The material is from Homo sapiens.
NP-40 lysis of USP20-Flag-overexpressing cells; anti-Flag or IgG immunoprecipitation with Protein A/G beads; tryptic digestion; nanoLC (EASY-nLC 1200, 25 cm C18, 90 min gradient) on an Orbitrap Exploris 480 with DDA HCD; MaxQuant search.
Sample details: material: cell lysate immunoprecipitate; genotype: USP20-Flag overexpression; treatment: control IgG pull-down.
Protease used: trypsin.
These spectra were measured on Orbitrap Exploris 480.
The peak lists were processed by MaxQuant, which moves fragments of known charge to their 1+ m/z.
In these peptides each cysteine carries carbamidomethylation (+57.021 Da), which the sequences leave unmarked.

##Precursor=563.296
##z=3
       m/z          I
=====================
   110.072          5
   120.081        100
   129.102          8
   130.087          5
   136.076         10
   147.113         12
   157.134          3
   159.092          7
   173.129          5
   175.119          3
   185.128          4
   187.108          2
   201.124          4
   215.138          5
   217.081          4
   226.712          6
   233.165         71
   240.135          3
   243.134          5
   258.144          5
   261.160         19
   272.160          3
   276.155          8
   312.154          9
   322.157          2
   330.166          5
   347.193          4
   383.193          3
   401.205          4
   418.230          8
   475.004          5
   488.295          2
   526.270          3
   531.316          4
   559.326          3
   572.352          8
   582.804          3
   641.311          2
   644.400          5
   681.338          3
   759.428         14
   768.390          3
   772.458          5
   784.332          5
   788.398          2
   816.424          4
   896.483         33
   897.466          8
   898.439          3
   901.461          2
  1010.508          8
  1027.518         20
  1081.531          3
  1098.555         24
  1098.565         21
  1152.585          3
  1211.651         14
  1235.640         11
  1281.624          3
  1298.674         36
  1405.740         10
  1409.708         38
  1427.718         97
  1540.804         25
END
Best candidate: FLESIAMHDIIAAEK (high)
Chemical formula: C76H122N18O23S
Calculated mass: 1686.8651 Da
Share of listed intensity explained: 80%
Bonds covered: 14 of 14
Protein: DNA-dependent protein kinase catalytic subunit (PRKDC, P78527)
Measured neutral mass: 1686.866 Da
Annotation: 120.081 imm(F), 1427.718 y13, 233.165 a2, 1409.708 y13-H2O, 1298.674 y12, 896.483 y8, 1540.804 y14, 1098.565 y10, 1027.518 y9, 261.160 b2, 1211.651 y11, 759.428 y7, 147.113 y1, 276.155 y2, 418.230 y4, 129.102 y1-H2O, 1010.508 y9-NH3, 330.166 y3-NH3, 215.138 internal LE-CO, 243.134 internal LE, 173.129 internal SI-CO, 130.087 y1-NH3, 258.144 y2-H2O, 644.400 y6, 110.072 imm(H), 401.205 y4-NH3, 185.128 internal IA, 531.316 y5, 347.193 y3, 217.081 internal ES, 201.124 internal SI, 1081.531 y10-NH3, 157.134 internal IA-CO, 272.160 internal SIA